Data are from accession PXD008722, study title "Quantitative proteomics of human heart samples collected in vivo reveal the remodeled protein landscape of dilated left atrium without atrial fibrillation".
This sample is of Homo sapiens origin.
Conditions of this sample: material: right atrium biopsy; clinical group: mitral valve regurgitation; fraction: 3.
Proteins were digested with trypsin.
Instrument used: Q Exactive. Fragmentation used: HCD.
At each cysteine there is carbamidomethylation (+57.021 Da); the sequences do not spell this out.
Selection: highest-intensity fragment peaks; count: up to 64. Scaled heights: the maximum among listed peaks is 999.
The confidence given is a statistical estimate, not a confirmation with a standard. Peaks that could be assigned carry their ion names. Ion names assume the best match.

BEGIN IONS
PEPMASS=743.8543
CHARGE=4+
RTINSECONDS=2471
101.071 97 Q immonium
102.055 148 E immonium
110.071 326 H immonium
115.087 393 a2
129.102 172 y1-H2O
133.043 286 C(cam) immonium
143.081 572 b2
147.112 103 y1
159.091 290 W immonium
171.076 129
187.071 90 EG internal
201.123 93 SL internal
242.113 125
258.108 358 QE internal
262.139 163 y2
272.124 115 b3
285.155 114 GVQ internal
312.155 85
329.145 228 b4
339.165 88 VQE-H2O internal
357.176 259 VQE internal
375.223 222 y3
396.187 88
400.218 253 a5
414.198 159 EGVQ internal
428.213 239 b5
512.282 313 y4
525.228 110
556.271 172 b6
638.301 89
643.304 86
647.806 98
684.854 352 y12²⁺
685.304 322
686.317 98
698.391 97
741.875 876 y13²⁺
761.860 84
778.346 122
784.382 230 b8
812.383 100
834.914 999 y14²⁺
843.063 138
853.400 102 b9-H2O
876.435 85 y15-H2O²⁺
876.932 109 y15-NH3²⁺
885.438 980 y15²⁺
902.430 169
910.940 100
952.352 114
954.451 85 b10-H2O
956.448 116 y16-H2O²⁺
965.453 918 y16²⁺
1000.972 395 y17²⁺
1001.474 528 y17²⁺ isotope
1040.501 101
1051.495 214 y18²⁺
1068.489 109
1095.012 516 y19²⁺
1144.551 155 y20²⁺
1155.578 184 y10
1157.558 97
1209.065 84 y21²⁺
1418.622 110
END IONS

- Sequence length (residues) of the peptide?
  Its length is 27 residues.

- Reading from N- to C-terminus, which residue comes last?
  That is lysine (K).

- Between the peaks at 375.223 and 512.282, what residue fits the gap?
  gap=137.059; residue=histidine (H); residue mass=137.059

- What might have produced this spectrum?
  AAEGVQEVSTACTWNGRPCSLSVHIDK
Estimated confidence: secure

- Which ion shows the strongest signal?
  It is y14²⁺ at m/z 834.914: the last 14 residues (WNGRPCSLSVHIDK), charge 2+.

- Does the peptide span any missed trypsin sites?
  It has none.

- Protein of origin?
  Alpha-1-syntrophin (SNTA1, Q13424), residues 403 to 429.